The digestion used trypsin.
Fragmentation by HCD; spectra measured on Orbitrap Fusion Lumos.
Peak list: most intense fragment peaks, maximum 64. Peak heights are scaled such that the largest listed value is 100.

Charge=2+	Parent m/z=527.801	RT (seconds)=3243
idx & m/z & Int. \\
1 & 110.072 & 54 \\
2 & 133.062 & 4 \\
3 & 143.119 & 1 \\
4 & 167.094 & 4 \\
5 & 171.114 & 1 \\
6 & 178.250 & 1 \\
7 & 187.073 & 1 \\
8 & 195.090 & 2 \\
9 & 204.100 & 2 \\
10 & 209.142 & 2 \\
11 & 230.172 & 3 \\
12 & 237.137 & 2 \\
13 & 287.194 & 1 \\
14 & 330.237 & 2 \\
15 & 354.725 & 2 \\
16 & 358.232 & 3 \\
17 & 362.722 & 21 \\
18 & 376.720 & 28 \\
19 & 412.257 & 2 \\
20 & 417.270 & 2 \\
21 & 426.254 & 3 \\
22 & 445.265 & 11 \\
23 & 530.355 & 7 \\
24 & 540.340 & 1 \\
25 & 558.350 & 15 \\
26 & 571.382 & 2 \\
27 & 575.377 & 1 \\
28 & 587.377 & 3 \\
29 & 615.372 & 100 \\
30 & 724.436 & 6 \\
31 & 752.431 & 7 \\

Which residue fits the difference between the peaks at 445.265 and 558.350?
Delta = 113.085; match: leucine or isoleucine (L/I) (residue mass 113.084).

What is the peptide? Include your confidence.
[+229.1629]-GASLGHVAN, 0.99

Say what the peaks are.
{"y1": 133.062, "y2": 204.100, "b1": 287.194, "b2": 358.232, "b3": 445.265, "b4": 558.350, "b5": 615.372, "b6": 752.431, "b6++": 376.720, "b7++": 426.254, "y2-NH3": 187.073, "b4-H2O": 540.340, "a2": 330.237, "a3": 417.270, "a4": 530.355, "a5": 587.377, "a6": 724.436, "internal LG-CO": 143.119, "internal GH-CO": 167.094, "internal LG": 171.114, "internal GH": 195.090, "internal HV-CO": 209.142, "internal HV": 237.137, "imm. H": 110.072, "intact tag": 230.172}

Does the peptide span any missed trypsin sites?
There are none.